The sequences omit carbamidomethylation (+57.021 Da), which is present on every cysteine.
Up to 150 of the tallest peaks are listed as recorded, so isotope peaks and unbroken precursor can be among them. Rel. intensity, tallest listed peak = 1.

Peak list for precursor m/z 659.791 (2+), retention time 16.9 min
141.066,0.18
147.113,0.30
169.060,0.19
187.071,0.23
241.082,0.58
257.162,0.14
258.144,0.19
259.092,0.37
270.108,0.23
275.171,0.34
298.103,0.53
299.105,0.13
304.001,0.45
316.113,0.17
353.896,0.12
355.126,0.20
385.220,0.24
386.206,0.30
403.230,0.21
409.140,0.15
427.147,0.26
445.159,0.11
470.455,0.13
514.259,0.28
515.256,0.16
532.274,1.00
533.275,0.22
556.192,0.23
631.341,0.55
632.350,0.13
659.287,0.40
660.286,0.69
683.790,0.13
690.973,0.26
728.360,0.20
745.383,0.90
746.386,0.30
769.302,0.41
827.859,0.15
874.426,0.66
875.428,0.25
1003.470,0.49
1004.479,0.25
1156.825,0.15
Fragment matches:
mz,ion
147.113,y1
169.060,b2-H2O
187.071,b2
241.082,int(EE-H2O)
257.162,y2-H2O
258.144,y2-NH3
259.092,int(EE)
275.171,y2
298.103,b3-H2O
299.105,b3-H2O+i
316.113,b3
385.220,y3-H2O
386.206,y3-NH3
403.230,y3
427.147,b4-H2O
445.159,b4
514.259,y4-H2O
532.274,y4
533.275,y4+i
556.192,b5-H2O
631.341,y5
632.350,y5+i
728.360,y6-NH3
745.383,y6
746.386,y6+i
769.302,b7-H2O
874.426,y7
875.428,y7+i
1003.470,y8
1004.479,y8+i
Candidate: EGEEENVEQQK
ID confidence: 99%
Other possibilities: none in contention
Mods: none | Bonds covered: 9 of 10 | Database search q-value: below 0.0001 | Protein match: Polynucleotide kinase 3'-phosphatase (PNKP, A0AAA9TS03) | Location: 114-124 | Organism: Bos taurus | Residues whose order the peaks leave open: E1-G2

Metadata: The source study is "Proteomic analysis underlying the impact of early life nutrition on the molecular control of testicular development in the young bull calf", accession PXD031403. The material is from Bos taurus. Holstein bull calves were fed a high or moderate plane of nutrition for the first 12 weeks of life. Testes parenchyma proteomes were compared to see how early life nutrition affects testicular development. Sample conditions: material: testes parenchyma. The digestion used trypsin. Spectra from Q Exactive, fragmentation method HCD.